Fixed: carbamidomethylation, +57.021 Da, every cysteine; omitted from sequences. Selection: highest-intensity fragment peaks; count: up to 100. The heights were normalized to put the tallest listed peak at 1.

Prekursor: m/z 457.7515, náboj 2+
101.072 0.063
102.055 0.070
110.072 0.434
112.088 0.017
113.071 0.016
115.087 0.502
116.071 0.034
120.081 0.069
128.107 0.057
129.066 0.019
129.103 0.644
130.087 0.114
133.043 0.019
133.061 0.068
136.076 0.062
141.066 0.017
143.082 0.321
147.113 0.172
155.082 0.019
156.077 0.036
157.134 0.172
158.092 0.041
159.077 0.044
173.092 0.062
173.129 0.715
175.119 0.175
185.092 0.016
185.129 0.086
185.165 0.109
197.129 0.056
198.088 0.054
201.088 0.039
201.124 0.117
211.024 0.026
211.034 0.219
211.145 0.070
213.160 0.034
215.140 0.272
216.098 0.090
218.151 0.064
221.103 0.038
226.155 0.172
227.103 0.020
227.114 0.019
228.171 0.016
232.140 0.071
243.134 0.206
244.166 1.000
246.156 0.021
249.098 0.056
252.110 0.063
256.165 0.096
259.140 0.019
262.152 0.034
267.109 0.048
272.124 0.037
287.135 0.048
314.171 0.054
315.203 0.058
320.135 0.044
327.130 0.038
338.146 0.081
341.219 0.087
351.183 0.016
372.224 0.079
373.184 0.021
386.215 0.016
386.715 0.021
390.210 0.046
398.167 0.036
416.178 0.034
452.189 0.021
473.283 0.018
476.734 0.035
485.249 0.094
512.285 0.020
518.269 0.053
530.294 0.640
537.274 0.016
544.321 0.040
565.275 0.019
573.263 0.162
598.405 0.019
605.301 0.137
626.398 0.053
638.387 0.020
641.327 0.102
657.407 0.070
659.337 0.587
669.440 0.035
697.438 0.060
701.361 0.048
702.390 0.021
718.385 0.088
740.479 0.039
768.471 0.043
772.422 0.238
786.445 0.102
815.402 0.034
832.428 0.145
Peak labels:
147.113  y1
244.166  y2
315.203  y3
372.224  y4
530.294  y6
659.337  y7
772.422  y8
386.715  y8²⁺
143.082  b2
256.165  b3
129.103  y1-H2O
130.087  y1-NH3
226.155  y2-H2O
512.285  y6-H2O
641.327  y7-H2O
115.087  a2
228.171  a3
198.088  internal ASG-H2O
216.098  internal ASG
287.135  internal ASGA
314.171  internal ALE
102.055  imm. E
Best hit: AALEASGAPK
Assignment confidence: 0.99
Modifications: none
Elemental formula: C39H67N11O14
Error: +1.7 ppm
Intensity explained: 47%
Neutral mass: 913.488 Da

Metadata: The sample analysed here came from Macrostomum lignano. Recorded for this sample: strain: DV1; material: tail tissue; extract: deglycosylated. The protein sample was treated with trypsin for digestion. Peptides were fragmented with HCD and the spectra were recorded on Q Exactive.